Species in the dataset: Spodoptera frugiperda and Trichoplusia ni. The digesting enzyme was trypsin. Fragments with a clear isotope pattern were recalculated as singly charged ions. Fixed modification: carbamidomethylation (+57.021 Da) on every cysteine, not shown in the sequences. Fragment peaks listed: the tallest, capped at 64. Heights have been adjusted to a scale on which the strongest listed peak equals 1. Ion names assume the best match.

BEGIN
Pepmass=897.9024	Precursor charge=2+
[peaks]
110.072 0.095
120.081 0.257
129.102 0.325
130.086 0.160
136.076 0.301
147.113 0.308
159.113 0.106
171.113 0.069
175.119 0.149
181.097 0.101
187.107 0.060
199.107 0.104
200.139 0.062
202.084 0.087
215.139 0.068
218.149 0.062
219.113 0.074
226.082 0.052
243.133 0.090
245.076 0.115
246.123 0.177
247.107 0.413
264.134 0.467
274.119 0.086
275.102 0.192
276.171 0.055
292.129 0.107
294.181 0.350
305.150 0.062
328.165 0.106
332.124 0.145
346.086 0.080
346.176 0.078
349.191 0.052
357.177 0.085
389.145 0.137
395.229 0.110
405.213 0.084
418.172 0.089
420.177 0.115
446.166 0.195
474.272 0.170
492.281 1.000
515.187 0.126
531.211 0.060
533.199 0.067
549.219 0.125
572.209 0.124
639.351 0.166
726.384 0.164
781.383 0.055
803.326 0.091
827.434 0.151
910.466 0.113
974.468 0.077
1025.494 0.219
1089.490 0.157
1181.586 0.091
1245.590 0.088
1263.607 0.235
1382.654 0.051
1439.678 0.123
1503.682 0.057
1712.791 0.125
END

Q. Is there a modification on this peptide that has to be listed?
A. Yes: oxidation on M10.

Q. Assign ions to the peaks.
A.
147.113: y1 +K
294.181: y2 +F
395.229: y3 +T
492.281: y4 +P
639.351: y5 +F
726.384: y6 +S
827.434: y7 +T
974.468: y8 +M(ox)
1089.490: y9 +D
1245.590: y11 +GV
1503.682: y15
292.129: b2 +QY
129.102: y1-H2O
130.086: y1-NH3
276.171: y2-H2O
474.272: y4-H2O
910.466: y8-CH4SO
1025.494: y9-CH4SO
1181.586: y11-CH4SO
1382.654: y14-CH4SO
1439.678: y15-CH4SO
274.119: b2-H2O
275.102: b2-NH3
332.124: b3-NH3
389.145: b4-NH3
446.166: b5-NH3
533.199: b6-NH3
803.326: b9-H2O
264.134: a2
171.113: int PT-CO
181.097: int PT-H2O
199.107: int PT
202.084: int GGS
328.165: int FPT-H2O
346.176: int FPT
120.081: immonium F
136.076: immonium Y

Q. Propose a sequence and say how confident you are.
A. QYGGGSGVDM(ox)TSFPTFK, probability 0.99